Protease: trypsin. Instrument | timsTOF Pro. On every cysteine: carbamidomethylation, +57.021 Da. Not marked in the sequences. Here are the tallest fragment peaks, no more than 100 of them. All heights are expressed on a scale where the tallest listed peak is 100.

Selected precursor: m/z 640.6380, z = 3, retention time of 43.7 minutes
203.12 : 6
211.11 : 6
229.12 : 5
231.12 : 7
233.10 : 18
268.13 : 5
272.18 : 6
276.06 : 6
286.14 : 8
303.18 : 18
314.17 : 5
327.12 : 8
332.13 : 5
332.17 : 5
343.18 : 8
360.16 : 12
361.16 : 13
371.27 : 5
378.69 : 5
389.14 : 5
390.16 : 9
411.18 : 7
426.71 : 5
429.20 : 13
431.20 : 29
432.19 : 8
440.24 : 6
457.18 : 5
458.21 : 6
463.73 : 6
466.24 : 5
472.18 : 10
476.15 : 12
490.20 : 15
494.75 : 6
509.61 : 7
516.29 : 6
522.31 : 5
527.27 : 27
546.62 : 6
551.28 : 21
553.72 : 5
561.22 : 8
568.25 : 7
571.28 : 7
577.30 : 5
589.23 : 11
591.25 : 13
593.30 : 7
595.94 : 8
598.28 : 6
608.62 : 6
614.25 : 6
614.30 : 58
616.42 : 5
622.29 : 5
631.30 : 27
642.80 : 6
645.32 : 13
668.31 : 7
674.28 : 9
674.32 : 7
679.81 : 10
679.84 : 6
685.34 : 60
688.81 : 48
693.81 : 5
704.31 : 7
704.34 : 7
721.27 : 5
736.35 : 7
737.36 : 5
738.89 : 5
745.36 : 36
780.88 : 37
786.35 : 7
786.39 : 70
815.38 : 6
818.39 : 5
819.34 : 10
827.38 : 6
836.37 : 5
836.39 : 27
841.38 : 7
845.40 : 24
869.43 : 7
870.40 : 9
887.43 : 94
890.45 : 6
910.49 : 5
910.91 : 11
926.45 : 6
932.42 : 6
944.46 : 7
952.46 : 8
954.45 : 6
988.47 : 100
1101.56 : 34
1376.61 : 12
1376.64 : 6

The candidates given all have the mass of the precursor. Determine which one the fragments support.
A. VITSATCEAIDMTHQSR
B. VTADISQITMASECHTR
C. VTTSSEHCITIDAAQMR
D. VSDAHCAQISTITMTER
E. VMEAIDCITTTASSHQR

E, peptide VMEAIDCITTTASSHQR. Matched b and y ions: 3 for A, 1 for B, 1 for C, 1 for D and 24 for E.

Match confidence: 0.99
Fragment annotation: a2 = 203.12 | internal ID = 229.12 | b2 = 231.12 | internal DC = 276.06 | y2 = 303.18 | internal EAI = 314.17 | internal MEA = 332.13 | y6++ = 343.18 | b3 = 360.16 | internal EAID = 429.20 | b4 = 431.20 | y3 = 440.24 | internal DCIT = 490.20 | y9++ = 494.75 | y4 = 527.27 | y10++ = 551.28 | y5 = 614.30 | y11-H2O++ = 622.29 | y11++ = 631.30 | y6-NH3 = 668.31 | y12-H2O++ = 679.81 | y6 = 685.34 | y12++ = 688.81 | y13-H2O++ = 736.35 | y13++ = 745.36 | y14++ = 780.88 | y7 = 786.39 | b7 = 819.34 | y15-H2O++ = 836.39 | y15++ = 845.40 | y8-H2O = 869.43 | y8-NH3 = 870.40 | y8 = 887.43 | y16++ = 910.91 | b8 = 932.42 | y9 = 988.47 | y10 = 1101.56 | y12 = 1376.61